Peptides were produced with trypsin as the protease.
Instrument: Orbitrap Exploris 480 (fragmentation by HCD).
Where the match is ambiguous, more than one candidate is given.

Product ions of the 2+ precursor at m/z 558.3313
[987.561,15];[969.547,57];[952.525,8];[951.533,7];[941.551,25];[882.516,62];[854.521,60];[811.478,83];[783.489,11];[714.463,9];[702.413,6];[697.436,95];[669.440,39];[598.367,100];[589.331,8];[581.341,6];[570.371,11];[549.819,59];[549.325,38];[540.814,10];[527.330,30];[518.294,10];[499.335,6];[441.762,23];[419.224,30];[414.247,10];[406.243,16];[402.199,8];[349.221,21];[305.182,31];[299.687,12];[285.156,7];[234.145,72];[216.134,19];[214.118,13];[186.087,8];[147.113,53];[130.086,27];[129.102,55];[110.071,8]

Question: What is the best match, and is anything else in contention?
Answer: RGTVLAVNASK
Match probability: 0.99
Other candidates: nothing close

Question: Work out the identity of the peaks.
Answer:
b6	598.37
b7	697.44
b8	811.48
y2	234.15
b9	882.52
a9	854.52
parent-NH3^2	549.82
b10	969.55
y1-H2O	129.10
y1	147.11
a7	669.44
parent-H2O^2	549.33
y3	305.18
b5	527.33
y4	419.22
y1-NH3	130.09
a10	941.55
b9^2	441.76
b7^2	349.22
y2-H2O	216.13
b8^2	406.24
internal VN	214.12
b6^2	299.69
a8	783.49
a6	570.37
b4	414.25
y5	518.29
y6	589.33
internal NA	186.09
y4-NH3	402.20
b10-NH3	952.53
internal AVN	285.16
b10-H2O	951.53
a5	499.34
b6-NH3	581.34
y7	702.41

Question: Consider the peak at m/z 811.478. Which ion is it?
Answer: m/z 811.478 is labelled b8, which refers to the first 8 residues (RGTVLAVN), charge 1+.

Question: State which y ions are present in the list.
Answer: y1, y2, y3, y4, y5, y6 and y7.

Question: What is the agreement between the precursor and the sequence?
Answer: Since the calculated m/z is 558.3302, the error works out to +2.0 ppm.

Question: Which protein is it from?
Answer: Large ribosomal subunit protein uL24 (rplX, B2UQM2), residues 23 to 33.